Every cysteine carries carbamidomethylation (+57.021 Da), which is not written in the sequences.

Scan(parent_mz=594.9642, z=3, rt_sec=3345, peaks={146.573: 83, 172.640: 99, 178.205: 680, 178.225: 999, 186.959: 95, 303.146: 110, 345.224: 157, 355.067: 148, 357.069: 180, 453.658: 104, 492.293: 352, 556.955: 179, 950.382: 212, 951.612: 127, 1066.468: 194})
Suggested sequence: FRTDEADDVK[GG]FAVR
Conf.: toss-up, 60%
Lower-ranked matches: anything else [toss-up, 40%]
Precursor neutral mass: 1781.871 Da
Assigned peaks: [(345.224, "y3"), (492.293, "y4"), (950.382, "b8")]

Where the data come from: Species of origin: Homo sapiens. The sample: strain: HEK293T; material: cells; genotype: mysterin RING finger mutant (H4014N) overexpression; extract: K-ε-GG ubiquitin remnant peptide enrichment. The sample was digested using trypsin. Data were collected with HCD fragmentation on Orbitrap Fusion Lumos.